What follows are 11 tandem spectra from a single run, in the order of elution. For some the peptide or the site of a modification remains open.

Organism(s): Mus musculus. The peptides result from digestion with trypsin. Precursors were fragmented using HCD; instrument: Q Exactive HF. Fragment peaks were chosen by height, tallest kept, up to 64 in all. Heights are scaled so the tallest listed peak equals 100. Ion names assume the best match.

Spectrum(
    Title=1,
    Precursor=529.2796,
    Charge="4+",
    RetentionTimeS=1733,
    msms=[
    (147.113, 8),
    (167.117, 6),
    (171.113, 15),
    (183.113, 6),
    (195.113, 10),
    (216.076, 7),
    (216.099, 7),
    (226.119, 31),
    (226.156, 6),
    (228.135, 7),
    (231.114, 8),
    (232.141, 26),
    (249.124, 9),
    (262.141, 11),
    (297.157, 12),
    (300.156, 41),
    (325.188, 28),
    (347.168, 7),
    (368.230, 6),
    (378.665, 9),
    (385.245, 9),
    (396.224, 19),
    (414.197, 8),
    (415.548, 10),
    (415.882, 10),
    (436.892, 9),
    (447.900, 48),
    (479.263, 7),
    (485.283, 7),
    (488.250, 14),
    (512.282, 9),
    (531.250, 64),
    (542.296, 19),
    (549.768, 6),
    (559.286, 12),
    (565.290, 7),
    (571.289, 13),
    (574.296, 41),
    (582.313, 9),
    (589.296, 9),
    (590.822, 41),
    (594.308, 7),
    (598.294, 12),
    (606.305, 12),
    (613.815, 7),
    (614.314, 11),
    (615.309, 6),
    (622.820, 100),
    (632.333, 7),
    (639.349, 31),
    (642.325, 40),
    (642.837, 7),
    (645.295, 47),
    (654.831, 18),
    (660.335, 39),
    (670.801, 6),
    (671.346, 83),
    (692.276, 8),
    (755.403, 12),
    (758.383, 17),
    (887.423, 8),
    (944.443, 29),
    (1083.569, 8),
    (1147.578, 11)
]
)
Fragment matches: y1 at 147.113; internal PP-CO at 167.117; internal PP at 195.113; internal PQ at 226.119; internal PK at 226.156; internal QV at 228.135; y2 at 262.141; b3 at 297.157; internal PQV at 325.188; a4 at 368.230; b4 at 396.224; y10(3+) at 415.548; y10(3+) 13C at 415.882; y11(3+) at 447.900; internal PQVY at 488.250; y9-CH4SO(2+) at 542.296; b5 at 559.286; y9-H2O(2+) at 565.290; y9(2+) at 574.296; internal PQVYT at 589.296; y10-CH4SO(2+) at 590.822; y10-H2O(2+) at 613.815; y10-NH3(2+) at 614.314; y10(2+) at 622.820; y11-CH4SO(2+) at 639.349; b6-H2O at 642.325; b6 at 660.335; y11(2+) at 671.346; b7-H2O at 755.403; y9 at 1147.578
Proposed peptides: {"APQVYTIPPPKE(cam)QM(ox)AKDK": "35%", "APQVYTIPPPKEQM(ox)AK(cam)DK": "20%", "APQVYTIPPPK(cam)EQM(ox)AKDK": "15%", "another sequence or form": "30%"}
The peaks do not settle the modification site.

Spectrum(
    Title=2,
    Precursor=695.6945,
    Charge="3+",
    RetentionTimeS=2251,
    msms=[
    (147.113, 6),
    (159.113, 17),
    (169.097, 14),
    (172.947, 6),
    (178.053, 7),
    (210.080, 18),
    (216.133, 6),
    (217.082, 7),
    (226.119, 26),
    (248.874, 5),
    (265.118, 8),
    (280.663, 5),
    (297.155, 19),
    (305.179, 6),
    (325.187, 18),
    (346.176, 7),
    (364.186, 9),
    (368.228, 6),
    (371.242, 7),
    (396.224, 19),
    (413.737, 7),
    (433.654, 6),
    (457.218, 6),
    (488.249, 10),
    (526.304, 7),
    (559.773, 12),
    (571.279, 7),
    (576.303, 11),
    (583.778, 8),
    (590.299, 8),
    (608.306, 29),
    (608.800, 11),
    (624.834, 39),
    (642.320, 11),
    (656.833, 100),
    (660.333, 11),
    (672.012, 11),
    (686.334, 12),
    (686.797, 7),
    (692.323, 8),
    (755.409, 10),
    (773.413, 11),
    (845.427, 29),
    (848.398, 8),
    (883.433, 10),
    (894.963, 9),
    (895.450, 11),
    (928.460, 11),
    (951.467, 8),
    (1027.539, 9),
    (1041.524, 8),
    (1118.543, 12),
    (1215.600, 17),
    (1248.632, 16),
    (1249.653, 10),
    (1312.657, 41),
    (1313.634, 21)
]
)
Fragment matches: y1 at 147.113; b2 at 169.097; internal PQ at 226.119; internal YT at 265.118; b3 at 297.155; internal PQV at 325.187; internal VYT-H2O at 346.176; internal VYT at 364.186; a4 at 368.228; b4 at 396.224; internal PQVY at 488.249; y9(2+) at 559.773; y5-H2O at 590.299; y5 at 608.306; y11-CH4SO(2+) at 624.834; b6-H2O at 642.320; y11(2+) at 656.833; b6 at 660.333; y17(3+) at 672.012; b7-H2O at 755.409; b7 at 773.413; y14(2+) at 845.427; y15(2+) at 894.963; y9 at 1118.543; y10 at 1215.600; y11 at 1312.657
Proposed peptides: {"APQVYTIPPPK(fo)EQM(ox)AKDK": "40%", "APQVYTIPPPKEQM(ox)AK(fo)DK": "40%", "another sequence or form": "20%"}
The peaks do not settle the modification site.

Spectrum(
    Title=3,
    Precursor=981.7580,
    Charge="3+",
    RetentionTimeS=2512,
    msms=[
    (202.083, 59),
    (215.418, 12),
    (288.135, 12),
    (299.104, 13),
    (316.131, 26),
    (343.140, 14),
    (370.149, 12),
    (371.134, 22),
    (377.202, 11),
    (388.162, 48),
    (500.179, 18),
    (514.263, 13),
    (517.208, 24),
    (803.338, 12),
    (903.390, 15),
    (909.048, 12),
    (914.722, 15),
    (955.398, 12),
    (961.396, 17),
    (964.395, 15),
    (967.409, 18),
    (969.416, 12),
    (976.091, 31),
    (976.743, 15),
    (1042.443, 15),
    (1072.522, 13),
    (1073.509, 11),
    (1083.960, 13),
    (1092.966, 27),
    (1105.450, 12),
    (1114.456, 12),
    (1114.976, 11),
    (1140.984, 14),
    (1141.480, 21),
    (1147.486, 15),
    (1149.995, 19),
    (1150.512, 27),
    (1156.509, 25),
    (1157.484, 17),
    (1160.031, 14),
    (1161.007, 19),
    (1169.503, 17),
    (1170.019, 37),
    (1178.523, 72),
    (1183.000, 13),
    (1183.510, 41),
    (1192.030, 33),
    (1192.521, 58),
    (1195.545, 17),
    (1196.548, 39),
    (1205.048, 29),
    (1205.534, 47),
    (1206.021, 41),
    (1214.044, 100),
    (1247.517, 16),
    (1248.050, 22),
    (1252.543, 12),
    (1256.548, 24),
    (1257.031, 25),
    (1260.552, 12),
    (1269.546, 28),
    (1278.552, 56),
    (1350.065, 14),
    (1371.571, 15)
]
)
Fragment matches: b2 at 202.083; internal WE-CO at 288.135; internal WE at 316.131; b3-H2O at 370.149; b3-NH3 at 371.134; y3 at 377.202; b3 at 388.162; b4-NH3 at 500.179; y4 at 514.263; b4 at 517.208; prec-NH3(3+) at 976.091; y17(2+) at 1042.443; y9 at 1072.522; y18-H2O(2+) at 1083.960; y18(2+) at 1092.966; y19-H2O(2+) at 1140.984; y19-NH3(2+) at 1141.480; y19(2+) at 1149.995; y20-H2O(2+) at 1169.503; y20-NH3(2+) at 1170.019; y20(2+) at 1178.523; y21-H2O(2+) at 1205.048; y21-NH3(2+) at 1205.534; y21(2+) at 1214.044; y22-H2O(2+) at 1269.546; y22(2+) at 1278.552; y23(2+) at 1371.571
Proposed peptides: {"SNWEAGNTFTC(cam)SVLHEGLHNHHTEK, carrying a potassium ion in place of a proton (+37.956 Da) at an undetermined site": "40%", "another sequence or form": "60%"}

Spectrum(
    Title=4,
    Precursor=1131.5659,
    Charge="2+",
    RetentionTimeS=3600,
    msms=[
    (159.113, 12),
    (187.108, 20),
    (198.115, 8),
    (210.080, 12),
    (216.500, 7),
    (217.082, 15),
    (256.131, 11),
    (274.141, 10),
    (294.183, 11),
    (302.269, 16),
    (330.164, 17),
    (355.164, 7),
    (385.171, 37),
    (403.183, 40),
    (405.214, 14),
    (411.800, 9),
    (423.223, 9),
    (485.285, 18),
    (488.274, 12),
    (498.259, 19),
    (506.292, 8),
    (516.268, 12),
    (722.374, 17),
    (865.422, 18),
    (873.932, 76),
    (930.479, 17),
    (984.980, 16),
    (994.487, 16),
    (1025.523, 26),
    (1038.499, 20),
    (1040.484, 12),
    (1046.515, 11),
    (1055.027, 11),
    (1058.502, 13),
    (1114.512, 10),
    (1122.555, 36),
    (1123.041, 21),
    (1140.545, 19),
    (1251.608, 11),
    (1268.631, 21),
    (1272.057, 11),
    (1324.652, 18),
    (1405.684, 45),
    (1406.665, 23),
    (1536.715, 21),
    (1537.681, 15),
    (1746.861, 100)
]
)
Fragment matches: a2 at 159.113; b2 at 187.108; internal SE at 217.082; b3-H2O at 256.131; b3 at 274.141; y2 at 294.183; internal SEL at 330.164; b4-H2O at 385.171; b4 at 403.183; y3-H2O at 405.214; y3 at 423.223; a5 at 488.274; b5-H2O at 498.259; b5 at 516.268; y6 at 722.374; y14-NH3(2+) at 865.422; y14(2+) at 873.932; y15(2+) at 930.479; b17(2+) at 984.980; b9 at 994.487; y8 at 1025.523; y17(2+) at 1038.499; b18(2+) at 1058.502; b10 at 1122.555; prec-NH3(2+) at 1123.041; y10-NH3 at 1251.608; y10 at 1268.631; y11 at 1405.684; y12 at 1536.715; y14 at 1746.861
Proposed peptides: {"SVSELPIMHQDW(kyn)LNGKEFK": "85%", "another sequence or form": "15%"}
Chemical formula: C101H156N26O31S
Calculated mass: 2261.1151 Da
Precursor mass error: +1.0 ppm
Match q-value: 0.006

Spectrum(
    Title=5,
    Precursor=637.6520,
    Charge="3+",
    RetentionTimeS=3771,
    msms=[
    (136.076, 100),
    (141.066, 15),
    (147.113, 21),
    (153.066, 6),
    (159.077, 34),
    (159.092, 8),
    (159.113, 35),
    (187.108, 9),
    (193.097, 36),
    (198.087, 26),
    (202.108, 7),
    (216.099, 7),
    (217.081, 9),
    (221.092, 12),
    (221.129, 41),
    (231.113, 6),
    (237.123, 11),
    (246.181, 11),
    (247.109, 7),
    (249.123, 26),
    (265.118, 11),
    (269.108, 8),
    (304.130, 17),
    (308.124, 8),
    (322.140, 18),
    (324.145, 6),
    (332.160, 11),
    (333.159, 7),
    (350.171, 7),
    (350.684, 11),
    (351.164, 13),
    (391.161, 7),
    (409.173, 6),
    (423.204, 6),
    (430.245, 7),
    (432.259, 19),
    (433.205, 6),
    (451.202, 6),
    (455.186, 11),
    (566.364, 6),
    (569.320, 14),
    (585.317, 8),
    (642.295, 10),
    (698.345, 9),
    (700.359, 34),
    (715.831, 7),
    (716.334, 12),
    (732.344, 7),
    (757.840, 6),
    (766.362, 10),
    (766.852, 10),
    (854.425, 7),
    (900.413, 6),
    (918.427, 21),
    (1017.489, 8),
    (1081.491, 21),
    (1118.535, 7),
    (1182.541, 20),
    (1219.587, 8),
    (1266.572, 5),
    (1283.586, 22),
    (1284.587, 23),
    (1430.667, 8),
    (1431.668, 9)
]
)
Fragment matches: nothing assigned
Proposed peptides: none found

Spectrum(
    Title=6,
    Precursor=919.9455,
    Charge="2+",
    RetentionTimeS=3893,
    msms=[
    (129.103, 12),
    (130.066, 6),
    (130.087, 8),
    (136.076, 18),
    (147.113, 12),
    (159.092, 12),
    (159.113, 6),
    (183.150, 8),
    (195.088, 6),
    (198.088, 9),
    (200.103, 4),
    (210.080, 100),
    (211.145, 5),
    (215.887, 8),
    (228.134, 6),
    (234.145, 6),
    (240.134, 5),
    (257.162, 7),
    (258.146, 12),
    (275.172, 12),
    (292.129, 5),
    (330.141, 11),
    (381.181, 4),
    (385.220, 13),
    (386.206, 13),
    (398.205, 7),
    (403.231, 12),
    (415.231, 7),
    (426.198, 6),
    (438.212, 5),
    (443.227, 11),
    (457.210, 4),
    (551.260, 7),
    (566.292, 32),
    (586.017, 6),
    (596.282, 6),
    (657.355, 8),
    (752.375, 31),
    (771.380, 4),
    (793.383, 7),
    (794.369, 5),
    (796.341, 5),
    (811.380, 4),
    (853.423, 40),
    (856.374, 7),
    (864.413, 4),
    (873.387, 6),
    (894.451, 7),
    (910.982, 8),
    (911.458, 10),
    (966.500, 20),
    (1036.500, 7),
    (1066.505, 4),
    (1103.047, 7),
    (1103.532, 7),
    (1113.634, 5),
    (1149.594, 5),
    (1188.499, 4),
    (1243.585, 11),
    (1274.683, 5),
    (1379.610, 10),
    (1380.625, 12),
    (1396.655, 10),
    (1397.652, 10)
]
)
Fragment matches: y1-H2O at 129.103; y1-NH3 at 130.087; Imm-Y at 136.076; y1 at 147.113; Imm-W at 159.092; b3-H2O at 198.088; internal NI at 228.134; y2-H2O at 257.162; y2-NH3 at 258.146; y2 at 275.172; internal YQ at 292.129; b4 at 330.141; y3-H2O at 385.220; y3-NH3 at 386.206; y3 at 403.231; a5 at 415.231; b5-NH3 at 426.198; internal GNIH(ox) at 438.212; b5 at 443.227; y4 at 566.292; b6 at 596.282; y5 at 752.375; y6 at 853.423; b8 at 873.387; y7 at 966.500; y10 at 1396.655; y10 13C at 1397.652
Proposed peptides: {"ASGNIH(ox)NYLTWYQQK": "90%"}
Chemical formula: C83H119N23O25
Calculated mass: 1837.8747 Da
Precursor mass error: +0.9 ppm
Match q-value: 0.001

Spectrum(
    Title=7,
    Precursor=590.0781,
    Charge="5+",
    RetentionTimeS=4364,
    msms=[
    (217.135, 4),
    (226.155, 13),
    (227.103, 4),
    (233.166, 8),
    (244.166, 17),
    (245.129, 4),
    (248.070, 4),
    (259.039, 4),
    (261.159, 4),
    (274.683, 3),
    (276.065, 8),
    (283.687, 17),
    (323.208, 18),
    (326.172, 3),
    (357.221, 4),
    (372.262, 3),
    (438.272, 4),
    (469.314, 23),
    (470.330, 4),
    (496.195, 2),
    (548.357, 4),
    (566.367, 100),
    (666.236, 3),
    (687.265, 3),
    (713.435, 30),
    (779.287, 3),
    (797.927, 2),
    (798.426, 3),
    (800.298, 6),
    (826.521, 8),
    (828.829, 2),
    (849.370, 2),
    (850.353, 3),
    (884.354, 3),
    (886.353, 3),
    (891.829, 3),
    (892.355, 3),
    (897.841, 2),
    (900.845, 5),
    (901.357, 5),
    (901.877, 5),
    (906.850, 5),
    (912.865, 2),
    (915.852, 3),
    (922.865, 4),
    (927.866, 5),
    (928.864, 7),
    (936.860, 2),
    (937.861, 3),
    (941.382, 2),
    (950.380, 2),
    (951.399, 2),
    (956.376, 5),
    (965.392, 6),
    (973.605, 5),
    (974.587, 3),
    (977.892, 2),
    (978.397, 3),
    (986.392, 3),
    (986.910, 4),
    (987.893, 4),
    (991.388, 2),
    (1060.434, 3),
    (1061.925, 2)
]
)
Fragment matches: internal FP-CO at 217.135; y2-H2O at 226.155; internal FI-CO at 233.166; y2 at 244.166; internal FP at 245.129; a2 at 248.070; internal FI at 261.159; b2 at 276.065; y5(2+) at 283.687; internal PPK at 323.208; y6(2+) at 357.221; y3 at 372.262; y4 at 469.314; b8(2+) at 496.195; y5 at 566.367; y6 at 713.435; y14(2+) at 798.426; y7 at 826.521; b16-H2O(2+) at 928.864; b16(2+) at 937.861; b17-H2O(2+) at 978.397; b8 at 991.388
Proposed peptides: {"DC(cam)GC(cam)KPC(cam)IC(cam)TVPEVSSVFIFPPKPK with an aluminium ion in place of three protons (+23.958 Da) (unlocalised)": "40%", "another sequence or form": "60%"}

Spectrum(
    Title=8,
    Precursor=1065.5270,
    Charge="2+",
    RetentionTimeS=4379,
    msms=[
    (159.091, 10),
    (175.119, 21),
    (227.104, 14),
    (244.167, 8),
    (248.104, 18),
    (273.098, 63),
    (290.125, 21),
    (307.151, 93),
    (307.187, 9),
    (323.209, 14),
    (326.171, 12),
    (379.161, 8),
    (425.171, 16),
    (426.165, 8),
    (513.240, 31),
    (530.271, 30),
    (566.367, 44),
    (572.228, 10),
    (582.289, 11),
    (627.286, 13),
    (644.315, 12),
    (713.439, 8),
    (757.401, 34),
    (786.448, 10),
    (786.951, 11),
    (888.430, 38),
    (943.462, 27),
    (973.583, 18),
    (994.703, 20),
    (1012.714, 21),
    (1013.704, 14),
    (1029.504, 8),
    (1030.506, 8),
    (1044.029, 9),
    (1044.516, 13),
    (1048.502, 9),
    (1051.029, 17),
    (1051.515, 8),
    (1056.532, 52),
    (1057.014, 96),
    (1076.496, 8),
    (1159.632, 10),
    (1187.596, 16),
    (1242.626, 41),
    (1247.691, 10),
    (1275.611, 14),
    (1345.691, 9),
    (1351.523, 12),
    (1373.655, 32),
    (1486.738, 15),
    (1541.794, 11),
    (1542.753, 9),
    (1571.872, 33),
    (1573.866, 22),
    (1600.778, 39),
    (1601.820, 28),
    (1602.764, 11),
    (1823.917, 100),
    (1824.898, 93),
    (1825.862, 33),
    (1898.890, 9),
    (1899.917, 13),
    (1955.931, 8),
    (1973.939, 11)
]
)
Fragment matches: nothing assigned
Proposed peptides: unidentified

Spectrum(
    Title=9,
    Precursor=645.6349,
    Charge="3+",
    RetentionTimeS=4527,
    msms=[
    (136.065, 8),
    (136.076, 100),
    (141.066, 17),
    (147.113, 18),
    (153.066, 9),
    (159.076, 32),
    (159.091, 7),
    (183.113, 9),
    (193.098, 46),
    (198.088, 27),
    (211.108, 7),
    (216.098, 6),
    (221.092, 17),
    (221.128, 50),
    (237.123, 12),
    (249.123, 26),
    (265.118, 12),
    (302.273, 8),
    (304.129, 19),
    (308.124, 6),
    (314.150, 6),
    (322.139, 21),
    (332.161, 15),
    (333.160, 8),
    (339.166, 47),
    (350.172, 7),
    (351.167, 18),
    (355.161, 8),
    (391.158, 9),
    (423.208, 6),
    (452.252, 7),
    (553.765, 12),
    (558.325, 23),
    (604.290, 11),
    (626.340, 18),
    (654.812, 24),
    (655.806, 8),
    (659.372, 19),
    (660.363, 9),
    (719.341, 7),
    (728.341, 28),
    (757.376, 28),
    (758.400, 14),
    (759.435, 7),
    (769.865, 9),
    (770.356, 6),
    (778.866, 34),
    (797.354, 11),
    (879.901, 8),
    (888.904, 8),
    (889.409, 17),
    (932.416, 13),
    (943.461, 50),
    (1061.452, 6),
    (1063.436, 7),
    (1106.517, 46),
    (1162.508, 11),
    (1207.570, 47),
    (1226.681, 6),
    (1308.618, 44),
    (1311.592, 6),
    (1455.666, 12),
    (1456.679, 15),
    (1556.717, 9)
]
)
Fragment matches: Imm-Y at 136.076; b2-H2O at 141.066; y1 at 147.113; b2 at 159.076; Imm-W at 159.091; internal GY-CO at 193.098; b3-H2O at 198.088; b3 at 216.098; internal GY at 221.092; internal TF-CO at 221.128; internal YT-CO at 237.123; internal TF at 249.123; internal YT at 265.118; internal GYT-H2O at 304.129; internal SGY at 308.124; internal GYT at 322.139; internal TFT-H2O at 332.161; internal TFT at 350.172; y7(2+) at 553.765; y8(2+) at 604.290; y4 at 626.340; y9(2+) at 654.812; y10-H2O(2+) at 719.341; y10(2+) at 728.341; y5 at 757.376; y11-H2O(2+) at 769.865; y11-NH3(2+) at 770.356; y11(2+) at 778.866; y13-H2O(2+) at 879.901; y13(2+) at 888.904; y14(2+) at 932.416; y6 at 943.461; y7 at 1106.517; y8 at 1207.570; y9 at 1308.618; y10 at 1455.666; y10 13C at 1456.679; y11 at 1556.717
Proposed peptides: {"ASGYTFTTYWMH(cam)WVK": "70%", "another sequence or form": "30%"}

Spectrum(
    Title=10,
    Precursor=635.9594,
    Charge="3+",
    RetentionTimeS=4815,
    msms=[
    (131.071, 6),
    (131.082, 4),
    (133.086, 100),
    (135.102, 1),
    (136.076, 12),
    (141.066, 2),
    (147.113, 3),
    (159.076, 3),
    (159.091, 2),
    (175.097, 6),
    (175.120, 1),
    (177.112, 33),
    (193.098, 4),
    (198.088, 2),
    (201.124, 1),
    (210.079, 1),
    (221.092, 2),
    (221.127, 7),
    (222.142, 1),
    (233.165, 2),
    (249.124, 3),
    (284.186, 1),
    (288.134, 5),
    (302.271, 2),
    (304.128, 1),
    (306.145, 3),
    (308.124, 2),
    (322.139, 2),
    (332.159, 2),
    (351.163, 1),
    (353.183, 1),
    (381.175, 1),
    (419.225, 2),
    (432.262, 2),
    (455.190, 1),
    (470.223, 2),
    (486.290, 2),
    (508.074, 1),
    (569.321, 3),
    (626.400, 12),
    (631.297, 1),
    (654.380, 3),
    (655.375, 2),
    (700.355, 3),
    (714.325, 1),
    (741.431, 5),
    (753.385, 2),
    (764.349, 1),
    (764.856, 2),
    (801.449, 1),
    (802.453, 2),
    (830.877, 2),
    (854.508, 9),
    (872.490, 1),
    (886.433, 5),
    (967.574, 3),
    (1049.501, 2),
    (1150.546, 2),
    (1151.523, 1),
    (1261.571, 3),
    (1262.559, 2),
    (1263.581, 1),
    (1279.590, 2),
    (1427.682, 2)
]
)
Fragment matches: a2 at 131.082; Imm-Y at 136.076; b2-H2O at 141.066; y1 at 147.113; b2 at 159.076; Imm-W at 159.091; b3-H2O at 198.088; y3 at 432.262; y4 at 569.321; y9-H2O(2+) at 631.297; y5 at 700.355; y11(2+) at 764.349; y11(2+) 13C at 764.856; y6 at 886.433; y7 at 1049.501; y8 at 1150.546; y9-H2O at 1261.571; y9-NH3 at 1262.559; y9 at 1279.590
Proposed peptides: {"ASGYTFT(fo)TYWMHWVK": "85%", "another sequence or form": "15%"}
Chemical formula: C92H120N20O23S
Calculated mass: 1904.8556 Da
Precursor mass error: +0.4 ppm
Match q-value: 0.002

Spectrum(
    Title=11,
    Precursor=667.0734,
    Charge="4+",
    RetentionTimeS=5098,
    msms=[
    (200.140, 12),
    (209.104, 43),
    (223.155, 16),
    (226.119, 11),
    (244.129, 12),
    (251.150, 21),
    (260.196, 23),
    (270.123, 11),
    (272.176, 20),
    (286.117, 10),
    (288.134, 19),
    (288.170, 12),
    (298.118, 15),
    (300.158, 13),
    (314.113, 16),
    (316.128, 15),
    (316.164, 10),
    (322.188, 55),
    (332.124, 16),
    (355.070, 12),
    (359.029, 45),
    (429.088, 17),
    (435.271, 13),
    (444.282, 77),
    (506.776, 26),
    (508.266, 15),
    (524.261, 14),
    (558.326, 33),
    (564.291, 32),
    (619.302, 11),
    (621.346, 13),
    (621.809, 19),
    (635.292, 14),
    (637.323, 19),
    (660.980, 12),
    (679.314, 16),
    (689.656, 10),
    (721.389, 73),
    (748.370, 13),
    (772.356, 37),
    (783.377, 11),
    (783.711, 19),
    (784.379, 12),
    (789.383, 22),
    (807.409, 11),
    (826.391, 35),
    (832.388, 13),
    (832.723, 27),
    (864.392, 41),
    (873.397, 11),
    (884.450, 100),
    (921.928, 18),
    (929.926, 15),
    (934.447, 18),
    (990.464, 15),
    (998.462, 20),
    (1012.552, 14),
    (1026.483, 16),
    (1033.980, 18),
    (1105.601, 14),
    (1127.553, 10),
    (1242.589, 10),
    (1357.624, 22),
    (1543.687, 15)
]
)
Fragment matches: y2 at 260.196; b3 at 300.158; y16(3+) at 689.656; y18(3+) at 789.383; b7 at 807.409; y19(3+) at 832.388; y19(3+) 13C at 832.723; y13-H2O(2+) at 864.392; y13(2+) at 873.397; y14(2+) at 929.926; y15(2+) at 998.462; y16(2+) at 1033.980
Proposed peptides: {"GLEWLAHIW(diox)WDDDKYYNPALK": "15%", "GLEWLAHIWW(diox)DDDKYYNPALK": "15%", "another sequence or form": "70%"}
The peaks do not settle the modification site.